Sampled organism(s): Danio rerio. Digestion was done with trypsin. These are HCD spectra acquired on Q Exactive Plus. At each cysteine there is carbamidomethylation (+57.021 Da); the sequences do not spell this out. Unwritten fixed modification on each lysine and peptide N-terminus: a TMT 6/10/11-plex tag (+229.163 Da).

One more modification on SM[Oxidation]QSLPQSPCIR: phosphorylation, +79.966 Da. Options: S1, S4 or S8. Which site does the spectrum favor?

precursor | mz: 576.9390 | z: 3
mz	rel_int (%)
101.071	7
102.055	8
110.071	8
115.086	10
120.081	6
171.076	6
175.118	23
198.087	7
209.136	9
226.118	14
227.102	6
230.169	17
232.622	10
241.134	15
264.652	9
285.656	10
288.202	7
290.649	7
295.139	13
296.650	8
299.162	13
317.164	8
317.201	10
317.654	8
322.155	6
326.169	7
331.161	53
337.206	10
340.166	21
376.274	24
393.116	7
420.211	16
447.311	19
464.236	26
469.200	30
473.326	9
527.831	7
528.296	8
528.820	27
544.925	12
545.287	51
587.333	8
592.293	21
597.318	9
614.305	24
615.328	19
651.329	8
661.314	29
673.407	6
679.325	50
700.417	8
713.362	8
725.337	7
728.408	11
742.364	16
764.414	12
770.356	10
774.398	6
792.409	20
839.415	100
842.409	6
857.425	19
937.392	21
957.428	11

The site of modification is S8; the peptide is SM[Oxidation]QSLPQS[Phospho]PCIR. On the basis of y7(2+) at 469.200, b4 at 679.325 and y7 at 937.392, the site that fits is S8, not S4. Ion(s) b2 at 464.236, y7(2+) at 469.200 and b4 at 679.325: match for S8, no match for S1.

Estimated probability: 0.99
Identified fragments:
| m/z | ion |
|---|---|
| 175.118 | y1 |
| 288.202 | y2 |
| 545.287 | y4 |
| 937.392 | y7 |
| 469.200 | y7(2+) |
| 317.201 | b1 |
| 464.236 | b2 |
| 592.293 | b3 |
| 679.325 | b4 |
| 792.409 | b5 |
| 614.305 | y5-H3PO4 |
| 742.364 | y6-H3PO4 |
| 839.415 | y7-H3PO4 |
| 420.211 | y7-H3PO4(2+) |
| 528.296 | b3-CH4SO |
| 615.328 | b4-CH4SO |
| 661.314 | b4-H2O |
| 728.408 | b5-CH4SO |
| 774.398 | b5-H2O |
| 651.329 | a4 |
| 764.414 | a5 |
| 226.118 | internal PQ |
| 393.116 | internal PQS[Phospho] |
| 101.071 | immonium Q |
| 230.169 | cleaved tag |